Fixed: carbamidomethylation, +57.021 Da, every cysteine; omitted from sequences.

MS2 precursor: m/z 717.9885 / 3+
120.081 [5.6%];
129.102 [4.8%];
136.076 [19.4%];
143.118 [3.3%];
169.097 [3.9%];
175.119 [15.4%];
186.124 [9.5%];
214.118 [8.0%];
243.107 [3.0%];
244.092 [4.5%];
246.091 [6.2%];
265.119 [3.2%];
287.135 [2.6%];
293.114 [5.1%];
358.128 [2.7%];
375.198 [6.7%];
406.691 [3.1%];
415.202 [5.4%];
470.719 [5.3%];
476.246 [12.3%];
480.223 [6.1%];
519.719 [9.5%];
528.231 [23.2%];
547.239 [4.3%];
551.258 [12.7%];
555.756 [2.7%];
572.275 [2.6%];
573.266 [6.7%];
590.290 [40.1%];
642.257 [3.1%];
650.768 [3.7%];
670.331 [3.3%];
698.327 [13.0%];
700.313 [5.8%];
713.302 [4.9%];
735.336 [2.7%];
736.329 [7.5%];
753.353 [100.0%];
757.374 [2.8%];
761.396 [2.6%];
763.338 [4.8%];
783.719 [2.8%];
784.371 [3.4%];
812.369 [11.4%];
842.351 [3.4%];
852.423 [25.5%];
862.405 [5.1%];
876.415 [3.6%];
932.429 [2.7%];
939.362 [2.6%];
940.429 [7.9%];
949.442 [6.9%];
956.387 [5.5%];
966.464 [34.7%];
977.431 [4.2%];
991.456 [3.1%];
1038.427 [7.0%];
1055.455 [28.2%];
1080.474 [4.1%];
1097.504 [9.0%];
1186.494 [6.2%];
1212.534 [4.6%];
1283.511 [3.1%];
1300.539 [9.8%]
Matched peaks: F immonium at 120.081 | Y immonium at 136.076 | y1 at 175.119 | a2 at 186.124 | b2 at 214.118 | int NQ at 243.107 | int NE at 244.092 | int MN at 246.091 | y2-NH3 at 287.135 | y3 at 375.198 | b7++ at 406.691 | b8++ at 470.719 | y4 at 476.246 | b4 at 480.223 | b9-NH3++ at 519.719 | b9++ at 528.231 | b5 at 551.258 | y5-H2O at 572.275 | y5-NH3 at 573.266 | y5 at 590.290 | b11-NH3++ at 642.257 | b11++ at 650.768 | a6 at 670.331 | b6 at 698.327 | b12++ at 700.313 | y6-H2O at 735.336 | y6-NH3 at 736.329 | y6 at 753.353 | a7 at 784.371 | b7 at 812.369 | y7 at 852.423 | b8 at 940.429 | y8-NH3 at 949.442 | y8 at 966.464 | b9-NH3 at 1038.427 | b9 at 1055.455 | y9-NH3 at 1080.474 | y9 at 1097.504 | b10 at 1186.494 | y10 at 1212.534 | b11-NH3 at 1283.511 | b11 at 1300.539
Ranking:
  VNEHAFNQDMNVYNTAER, probability 0.99
Matched intensity: 86%
Bond coverage: 14 of 17
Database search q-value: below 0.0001
Protein: Vitellogenin domain-containing protein (apobb.1, A0A8C4GX89)
Residues: 1881-1898
Taxon: Dicentrarchus labrax
Order taken from the database: V1-N2, E3-H4, A16-E17

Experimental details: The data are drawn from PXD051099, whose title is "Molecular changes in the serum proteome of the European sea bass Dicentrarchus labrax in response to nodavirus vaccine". The material is from Dicentrarchus labrax. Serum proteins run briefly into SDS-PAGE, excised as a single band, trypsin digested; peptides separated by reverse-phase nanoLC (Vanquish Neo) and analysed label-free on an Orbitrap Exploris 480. Conditions of this sample: material: blood serum. The peptides come from proteins digested with trypsin. The instrument used was Orbitrap Exploris 480.